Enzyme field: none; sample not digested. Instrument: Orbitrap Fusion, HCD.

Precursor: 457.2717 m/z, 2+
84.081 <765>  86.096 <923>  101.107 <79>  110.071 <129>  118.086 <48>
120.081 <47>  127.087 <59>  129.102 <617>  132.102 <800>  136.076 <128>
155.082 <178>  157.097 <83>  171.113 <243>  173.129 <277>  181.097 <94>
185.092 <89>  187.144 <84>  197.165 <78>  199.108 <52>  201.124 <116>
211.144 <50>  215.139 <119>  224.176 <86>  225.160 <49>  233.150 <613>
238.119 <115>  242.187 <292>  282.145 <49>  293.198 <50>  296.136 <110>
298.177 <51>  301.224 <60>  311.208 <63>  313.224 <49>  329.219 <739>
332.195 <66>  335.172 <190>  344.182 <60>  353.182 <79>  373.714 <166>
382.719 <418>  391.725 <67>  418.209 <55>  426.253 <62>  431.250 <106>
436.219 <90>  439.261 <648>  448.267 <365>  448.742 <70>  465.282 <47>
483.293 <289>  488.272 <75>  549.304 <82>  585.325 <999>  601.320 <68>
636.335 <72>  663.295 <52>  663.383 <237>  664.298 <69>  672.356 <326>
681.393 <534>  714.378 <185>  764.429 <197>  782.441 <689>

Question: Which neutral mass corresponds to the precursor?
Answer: By the relation M = (m/z − 1.00728) × 2, M is 912.529 Da.

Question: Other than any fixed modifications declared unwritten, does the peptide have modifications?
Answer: Negative.

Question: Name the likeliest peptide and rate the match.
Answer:
- KLSPGPTTL [99%]

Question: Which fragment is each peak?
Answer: 84.081 is immonium K-17; 86.096 is immonium L/I; 101.107 is a1; 127.087 is int. PG-28; 132.102 is y1; 155.082 is int. PG; 157.097 is int. SP-28; 171.113 is int. PT-28; 173.129 is int. LS-28; 181.097 is int. PT-18; 185.092 is int. SP; 199.108 is int. PT; 201.124 is int. LS; 215.139 is y2-18; 224.176 is b2-18; 225.160 is b2-17; 233.150 is y2; 242.187 is b2; 298.177 is int. LSP; 301.224 is a3; 311.208 is b3-18; 329.219 is b3; 332.195 is b7-18^2; 353.182 is int. PGPT; 382.719 is b8-18^2; 391.725 is b8^2; 431.250 is y4; 448.267 is precursor-18^2; 465.282 is b5-18; 483.293 is b5; 488.272 is y5; 585.325 is y6; 663.383 is b7-18; 672.356 is y7; 681.393 is b7; 764.429 is b8-18; 782.441 is b8

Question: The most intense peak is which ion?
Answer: For m/z 585.325, the assignment is y6: the last 6 residues (PGPTTL), charge 1+.

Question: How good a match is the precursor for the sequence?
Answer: Error +0.9 ppm vs. calculated m/z 457.2713.

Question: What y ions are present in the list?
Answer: y1, y2, y4, y5, y6 and y7.